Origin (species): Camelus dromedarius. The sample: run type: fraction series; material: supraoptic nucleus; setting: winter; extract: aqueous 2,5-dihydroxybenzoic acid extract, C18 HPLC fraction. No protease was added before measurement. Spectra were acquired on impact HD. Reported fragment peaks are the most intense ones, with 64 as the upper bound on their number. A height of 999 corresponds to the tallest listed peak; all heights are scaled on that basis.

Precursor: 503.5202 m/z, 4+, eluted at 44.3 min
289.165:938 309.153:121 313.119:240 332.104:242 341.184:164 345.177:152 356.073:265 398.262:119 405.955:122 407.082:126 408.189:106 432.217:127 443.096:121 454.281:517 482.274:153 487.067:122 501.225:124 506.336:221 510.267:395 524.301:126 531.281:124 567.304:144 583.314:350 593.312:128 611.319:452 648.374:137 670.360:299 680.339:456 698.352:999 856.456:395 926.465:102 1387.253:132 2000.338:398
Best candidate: [Gln->pyro-Glu]-QIRETSLDTKSVSEGHLK
Match probability: 0.90
Modified residues: cyclisation to pyroglutamate on the N-terminus
Formula: C85H143N25O31
Theoretical neutral mass: 2010.0382 Da
Error: +6.7 ppm
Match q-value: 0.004
From protein: Glial fibrillary acidic protein (Cadr_000019499, A0A5N4D3W8)
Assigned peaks:
y4+ 454.281
y6+ 670.360
y8+ 856.456
b4+ 510.267
b5+ 611.319
b6+ 698.352
b8+ 926.465
b5-H2O+ 593.312
b6-H2O+ 680.339
a4+ 482.274
int(DTK) 345.177